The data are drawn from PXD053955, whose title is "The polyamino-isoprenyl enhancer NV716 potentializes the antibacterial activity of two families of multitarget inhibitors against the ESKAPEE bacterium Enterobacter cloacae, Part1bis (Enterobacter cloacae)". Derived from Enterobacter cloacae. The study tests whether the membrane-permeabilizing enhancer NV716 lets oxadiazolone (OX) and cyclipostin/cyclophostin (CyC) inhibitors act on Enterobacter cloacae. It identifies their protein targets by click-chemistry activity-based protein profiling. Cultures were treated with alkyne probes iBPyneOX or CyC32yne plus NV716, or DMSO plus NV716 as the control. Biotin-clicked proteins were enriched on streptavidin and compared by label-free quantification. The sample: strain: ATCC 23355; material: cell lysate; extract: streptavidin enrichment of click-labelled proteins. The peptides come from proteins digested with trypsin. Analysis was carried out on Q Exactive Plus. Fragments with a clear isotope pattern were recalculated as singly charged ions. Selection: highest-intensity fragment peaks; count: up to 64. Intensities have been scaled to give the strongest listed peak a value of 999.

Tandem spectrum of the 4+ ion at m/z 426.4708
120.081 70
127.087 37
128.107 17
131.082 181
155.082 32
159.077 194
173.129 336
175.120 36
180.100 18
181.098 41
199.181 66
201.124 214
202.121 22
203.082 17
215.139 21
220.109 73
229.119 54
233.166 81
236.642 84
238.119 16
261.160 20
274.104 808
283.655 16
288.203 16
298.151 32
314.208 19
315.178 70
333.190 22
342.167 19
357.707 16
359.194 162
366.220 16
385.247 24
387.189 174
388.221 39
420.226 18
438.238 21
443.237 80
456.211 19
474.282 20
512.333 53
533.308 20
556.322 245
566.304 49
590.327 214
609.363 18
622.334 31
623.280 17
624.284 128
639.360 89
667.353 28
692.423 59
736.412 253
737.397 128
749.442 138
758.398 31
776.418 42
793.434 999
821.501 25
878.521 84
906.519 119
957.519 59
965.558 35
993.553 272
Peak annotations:
  175.12 y1 +R
  793.43 y6
  201.12 b2 +LS
  359.19 b4 +AS
  776.42 y6-NH3
  388.22 y6-H2O^2
  173.13 a2
  120.08 imm(F)
Candidate: LSASIGFM[Oxidation]SKM[Oxidation]TNKR, very likely, 90%
Molecular formula: C71H123N21O23S2
Calculated mass: 1701.8542 Da
Mass error: -0.1 ppm
Observed mass: 1701.854 Da